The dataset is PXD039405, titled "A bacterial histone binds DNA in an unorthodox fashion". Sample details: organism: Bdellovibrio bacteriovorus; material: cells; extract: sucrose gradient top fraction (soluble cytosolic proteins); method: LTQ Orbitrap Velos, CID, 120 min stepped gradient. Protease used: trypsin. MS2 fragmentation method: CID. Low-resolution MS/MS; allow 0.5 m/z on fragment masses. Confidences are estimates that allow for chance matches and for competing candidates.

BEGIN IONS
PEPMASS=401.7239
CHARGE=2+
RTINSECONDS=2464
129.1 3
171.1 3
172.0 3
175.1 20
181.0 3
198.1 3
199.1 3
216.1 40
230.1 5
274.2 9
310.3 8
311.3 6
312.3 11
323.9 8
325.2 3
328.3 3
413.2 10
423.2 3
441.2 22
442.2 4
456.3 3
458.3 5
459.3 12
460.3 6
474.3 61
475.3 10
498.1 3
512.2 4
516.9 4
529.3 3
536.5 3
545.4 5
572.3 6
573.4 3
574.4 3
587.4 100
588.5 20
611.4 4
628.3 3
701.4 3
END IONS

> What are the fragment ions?
y1 175.1
y2 274.2
y4 474.3
y5 587.4
y6 701.4
b2 216.1
b4 458.3
b5 529.3
b6 628.3
y3-NH3 328.3
y4-H2O 456.3
b2-H2O 198.1
b2-NH3 199.1
b3-NH3 312.3
b4-NH3 441.2
b5-NH3 512.2
b6-NH3 611.4
b4-NH3 M+1 442.2
y4 M+1 475.3
y5 M+1 588.5

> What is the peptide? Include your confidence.
#1 TNLEAVR [0.99]

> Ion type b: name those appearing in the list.
b2, b4, b5 and b6.

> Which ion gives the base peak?
The peak at m/z 587.4 comes from y5, that is, the last 5 residues (LEAVR), charge 1+.

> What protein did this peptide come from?
Ribonuclease G (AZI87_06735, A0A162GTG9, Bdellovibrio bacteriovorus), residues 338 to 344; it is shared, with other genes numbering 3.

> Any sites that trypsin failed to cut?
The peptide contains none.